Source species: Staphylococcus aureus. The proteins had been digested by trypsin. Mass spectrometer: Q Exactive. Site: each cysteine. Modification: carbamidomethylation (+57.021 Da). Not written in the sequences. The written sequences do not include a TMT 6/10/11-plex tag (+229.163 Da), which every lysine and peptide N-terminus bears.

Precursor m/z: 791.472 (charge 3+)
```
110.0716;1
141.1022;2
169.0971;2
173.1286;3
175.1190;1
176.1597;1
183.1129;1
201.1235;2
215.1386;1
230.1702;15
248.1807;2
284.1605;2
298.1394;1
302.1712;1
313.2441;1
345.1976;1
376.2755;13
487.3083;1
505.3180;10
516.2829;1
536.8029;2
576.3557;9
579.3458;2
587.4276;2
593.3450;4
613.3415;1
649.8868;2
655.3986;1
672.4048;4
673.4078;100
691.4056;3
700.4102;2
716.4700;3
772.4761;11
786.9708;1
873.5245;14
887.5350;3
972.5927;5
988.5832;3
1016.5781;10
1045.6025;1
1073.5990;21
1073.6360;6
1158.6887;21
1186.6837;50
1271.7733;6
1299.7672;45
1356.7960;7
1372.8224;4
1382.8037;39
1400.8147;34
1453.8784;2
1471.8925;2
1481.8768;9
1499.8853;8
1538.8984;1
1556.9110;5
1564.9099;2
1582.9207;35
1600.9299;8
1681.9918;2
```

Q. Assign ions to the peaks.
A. 141.1022 int PA-CO; 169.0971 int PA; 173.1286 int TV-CO; 183.1129 int TV-H2O; 201.1235 int TV; 215.1386 int LT; 230.1702 cleaved tag; 284.1605 int TVT-H2O; 298.1394 int PAE; 302.1712 int TVT; 376.2755 y1; 487.3083 y2-H2O; 505.3180 y2; 576.3557 y3; 587.4276 b1; 655.3986 y4-H2O; 673.4078 y4; 716.4700 b2; 772.4761 y5; 873.5245 y6; 887.5350 b4; 972.5927 y7; 988.5832 a5; 1016.5781 b5; 1045.6025 a6; 1073.5990 b6; 1073.6360 y8; 1158.6887 a7; 1186.6837 b7; 1271.7733 a8; 1299.7672 b8; 1372.8224 a9; 1382.8037 b9-H2O; 1400.8147 b9; 1471.8925 a10; 1481.8768 b10-H2O; 1499.8853 b10; 1582.9207 b11-H2O; 1600.9299 b11; 1681.9918 b12-H2O

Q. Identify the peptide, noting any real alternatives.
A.
#1 KEGNEGLLTVTVPAEK | 0.99

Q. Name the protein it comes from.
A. Trigger factor (tig, P66934), residues 8 to 23.